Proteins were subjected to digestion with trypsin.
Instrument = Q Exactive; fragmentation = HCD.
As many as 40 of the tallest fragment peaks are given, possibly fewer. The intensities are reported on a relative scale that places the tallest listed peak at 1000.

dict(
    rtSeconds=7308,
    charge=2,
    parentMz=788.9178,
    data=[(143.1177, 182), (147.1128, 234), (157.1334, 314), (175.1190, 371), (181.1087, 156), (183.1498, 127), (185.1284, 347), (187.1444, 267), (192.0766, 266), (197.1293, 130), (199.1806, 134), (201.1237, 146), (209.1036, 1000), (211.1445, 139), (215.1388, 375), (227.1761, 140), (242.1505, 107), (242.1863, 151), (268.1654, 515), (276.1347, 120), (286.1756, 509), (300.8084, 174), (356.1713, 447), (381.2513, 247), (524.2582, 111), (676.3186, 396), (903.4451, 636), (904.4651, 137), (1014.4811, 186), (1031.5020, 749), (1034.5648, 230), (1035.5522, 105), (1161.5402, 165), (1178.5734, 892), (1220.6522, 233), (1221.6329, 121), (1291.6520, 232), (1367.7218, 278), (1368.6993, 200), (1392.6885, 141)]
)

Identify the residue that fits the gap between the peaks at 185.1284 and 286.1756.
Gap of 101.0472 observed, consistent with residue mass 101.0477 for threonine (T).

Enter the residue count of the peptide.
It has 13 residues.

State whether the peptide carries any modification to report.
Reportable modification: yes; carbamidomethylation on C11.

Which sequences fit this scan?
#1 ALTLFQNINNC[Carbamidomethyl]LR (near certain)

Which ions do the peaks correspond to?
{"1178.5734": "y9", "1031.5020": "y8", "903.4451": "y7", "268.1654": "b3-H2O", "286.1756": "b3", "676.3186": "y5", "215.1388": "internal LT", "175.1190": "y1", "185.1284": "b2", "157.1334": "a2", "187.1444": "internal LT-CO", "381.2513": "b4-H2O", "1291.6520": "y10", "1014.4811": "y8-NH3", "1161.5402": "y9-NH3", "197.1293": "internal LT-H2O", "276.1347": "internal FQ"}

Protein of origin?
Armadillo repeat-containing protein 10 (Armc10, B1WBW4), residues 243 to 255 (other genes whose proteins hold it: 1).

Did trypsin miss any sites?
No, none.

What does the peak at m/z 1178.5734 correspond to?
Ion: y9. m/z: 1178.5734. Corresponds to the last 9 residues (FQNINNCLR), charge 1+.